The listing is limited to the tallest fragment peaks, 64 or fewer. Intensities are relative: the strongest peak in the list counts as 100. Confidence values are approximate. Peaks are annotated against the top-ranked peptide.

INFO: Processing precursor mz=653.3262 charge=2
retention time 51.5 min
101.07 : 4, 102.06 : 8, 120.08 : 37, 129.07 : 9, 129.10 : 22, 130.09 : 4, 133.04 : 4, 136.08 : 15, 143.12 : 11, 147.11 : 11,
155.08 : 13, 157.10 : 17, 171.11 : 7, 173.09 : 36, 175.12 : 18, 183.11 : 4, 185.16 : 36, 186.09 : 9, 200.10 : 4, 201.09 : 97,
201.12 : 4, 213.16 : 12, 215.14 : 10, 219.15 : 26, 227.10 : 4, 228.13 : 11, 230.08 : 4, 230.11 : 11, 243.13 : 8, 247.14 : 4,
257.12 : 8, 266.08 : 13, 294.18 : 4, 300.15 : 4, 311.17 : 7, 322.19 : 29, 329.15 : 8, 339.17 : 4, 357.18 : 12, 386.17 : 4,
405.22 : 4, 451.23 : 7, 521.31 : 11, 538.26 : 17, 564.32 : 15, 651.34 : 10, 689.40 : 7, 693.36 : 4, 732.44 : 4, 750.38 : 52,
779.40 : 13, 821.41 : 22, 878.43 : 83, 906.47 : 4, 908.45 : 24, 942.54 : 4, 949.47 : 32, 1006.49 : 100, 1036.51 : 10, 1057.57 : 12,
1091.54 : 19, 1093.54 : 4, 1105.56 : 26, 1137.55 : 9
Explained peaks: internal GA-CO = 101.07; imm(E) = 102.06; imm(F) = 120.08; internal GA = 129.07; internal VG-CO = 129.10; internal VG = 157.10; a2 = 173.09; y1 = 175.12; internal GAG = 186.09; internal AGA = 200.10; b2 = 201.09; internal EL-CO = 215.14; internal VGA = 228.13; internal EL = 243.13; internal GAGA = 257.12; b3 = 300.15; y2 = 322.19; b4-H2O = 339.17; b4 = 357.18; y3 = 451.23; b7-H2O = 538.26; y4 = 564.32; y5 = 693.36; y6 = 750.38; y7 = 821.41; y8 = 878.43; y9 = 949.47; y10 = 1006.49; y11 = 1105.56
Top candidate: AEVGAGAGELEFR [99%]
Molecular formula: C56H88N16O20
Calculated monoisotopic mass: 1304.6361 Da
Precursor mass error: +1.4 ppm
Intensity explained: 67%
Bonds covered: 11 of 12
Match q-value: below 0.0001
Precursor neutral mass: 1304.638 Da
Residues the ladder does not order: A1-E2

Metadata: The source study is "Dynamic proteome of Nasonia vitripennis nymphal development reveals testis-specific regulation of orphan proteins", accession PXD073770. The analysed material came from Nasonia vitripennis. The proteins underwent trypsin digestion. For these measurements the instrument was Q Exactive HF.